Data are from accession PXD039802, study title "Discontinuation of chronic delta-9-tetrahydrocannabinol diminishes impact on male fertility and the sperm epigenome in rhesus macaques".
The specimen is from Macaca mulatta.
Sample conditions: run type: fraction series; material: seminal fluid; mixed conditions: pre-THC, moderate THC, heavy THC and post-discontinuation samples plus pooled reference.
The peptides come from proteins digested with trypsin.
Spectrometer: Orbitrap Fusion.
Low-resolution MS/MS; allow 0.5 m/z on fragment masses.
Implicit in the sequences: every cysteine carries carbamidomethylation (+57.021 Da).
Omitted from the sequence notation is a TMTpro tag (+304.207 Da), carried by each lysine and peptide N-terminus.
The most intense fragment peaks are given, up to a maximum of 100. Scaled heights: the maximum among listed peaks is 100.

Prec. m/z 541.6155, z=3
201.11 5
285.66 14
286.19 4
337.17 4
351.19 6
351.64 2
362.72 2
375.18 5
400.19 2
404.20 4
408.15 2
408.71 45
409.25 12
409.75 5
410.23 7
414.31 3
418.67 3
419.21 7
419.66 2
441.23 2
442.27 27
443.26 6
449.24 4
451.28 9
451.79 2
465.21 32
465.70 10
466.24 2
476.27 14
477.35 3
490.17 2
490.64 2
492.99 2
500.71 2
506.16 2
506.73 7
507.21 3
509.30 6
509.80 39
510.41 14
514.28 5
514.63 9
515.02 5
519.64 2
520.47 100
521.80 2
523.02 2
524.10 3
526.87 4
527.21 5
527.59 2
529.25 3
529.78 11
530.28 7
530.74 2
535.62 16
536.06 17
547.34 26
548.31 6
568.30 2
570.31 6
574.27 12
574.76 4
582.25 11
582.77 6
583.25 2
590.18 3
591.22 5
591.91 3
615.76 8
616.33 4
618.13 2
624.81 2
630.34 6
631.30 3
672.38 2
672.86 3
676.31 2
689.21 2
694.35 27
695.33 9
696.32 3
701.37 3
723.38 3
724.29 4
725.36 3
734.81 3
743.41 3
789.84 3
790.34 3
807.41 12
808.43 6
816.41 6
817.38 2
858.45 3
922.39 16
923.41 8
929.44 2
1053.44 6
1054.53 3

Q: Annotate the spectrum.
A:
* 375.18 = y3 +LSR
* 476.27 = y4 +T
* 547.34 = y5 +A
* 694.35 = y6 +M(+15.99)
* 807.41 = y7 +L
* 404.20 = y7++
* 922.39 = y8 +D
* 1053.44 = y9 +M
* 527.21 = y9++
* 442.27 = b1 +H
* 570.31 = b2 +Q
* 285.66 = b2++
* 701.37 = b3 +M
* 816.41 = b4 +D
* 408.71 = b4++
* 929.44 = b5 +L
* 465.21 = b5++
* 574.27 = b7++ +M(+15.99)A
* 624.81 = b8++ +T
* 582.25 = y10-H2O++
* 529.78 = b6-H2O++
* 414.31 = a1
* 535.62 = p-H2O+++
* 443.26 = b1 M+1
* 477.35 = y4 M+1
* 548.31 = y5 M+1
* 695.33 = y6 M+1
* 808.43 = y7 M+1
* 817.38 = b4 M+1
* 923.41 = y8 M+1
* 1054.53 = y9 M+1

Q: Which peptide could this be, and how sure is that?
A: HQMDLM(+15.99)ATLSR
Estimated probability: 99%
Alternatives: none

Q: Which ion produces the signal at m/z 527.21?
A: Assignment for m/z 527.21: y9++, i.e. the last 9 residues (MDLMATLSR), charge 2+.

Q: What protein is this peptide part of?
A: Serpin family F member 2 (SERPINF2, F7BTD3), residues 446 to 456; the same sequence is also encoded elsewhere (other genes: 1).